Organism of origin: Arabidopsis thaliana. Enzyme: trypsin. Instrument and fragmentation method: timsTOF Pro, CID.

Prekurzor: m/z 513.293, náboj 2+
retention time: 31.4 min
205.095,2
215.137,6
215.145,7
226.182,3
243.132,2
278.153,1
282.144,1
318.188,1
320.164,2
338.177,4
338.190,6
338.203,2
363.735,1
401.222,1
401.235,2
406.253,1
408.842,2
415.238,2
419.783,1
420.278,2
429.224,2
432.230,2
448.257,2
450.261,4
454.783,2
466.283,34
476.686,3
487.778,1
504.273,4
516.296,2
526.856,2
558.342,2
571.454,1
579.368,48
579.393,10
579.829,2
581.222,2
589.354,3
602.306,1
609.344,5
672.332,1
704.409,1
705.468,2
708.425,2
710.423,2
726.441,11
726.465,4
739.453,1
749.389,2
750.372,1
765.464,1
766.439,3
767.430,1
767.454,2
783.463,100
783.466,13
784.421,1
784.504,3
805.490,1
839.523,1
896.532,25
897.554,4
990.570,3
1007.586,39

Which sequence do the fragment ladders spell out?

Precursor m/z 513.293, charge 2+, neutral mass 1024.571 Da.

y ladder (C-terminus first), start = water + proton (19.018):
y2 338.177: +319.159 = maybe R + Y; order not shown
y3 466.283: +128.106 = K
y4 579.368: +113.085 = L/I
y5 726.441: +147.073 = F
y6 783.463: +57.022 = G
y7 896.532: +113.069 = L/I
From: last y ion; to: whole peptide (MH+); difference: 129.05 = E

Result: ELGFLK(319.159 Da), incomplete where a mass is shown. I and L are not distinguished.

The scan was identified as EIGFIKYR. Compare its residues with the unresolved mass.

- YR: calculated 319.164, observed 319.159
Total: 1024.571 Da calculated, 1024.571 Da from the precursor.

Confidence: 99%
Peak identities: 338.177: y(2)+; 466.283: y(3)+; 579.368: y(4)+; 726.441: y(5)+; 783.463: y(6)+; 896.532: y(7)+; 243.132: b(2)+; 766.439: y(6)-NH3+; 282.144: b(3)-H2O+; 429.224: b(4)-H2O+; 215.137: a(2)+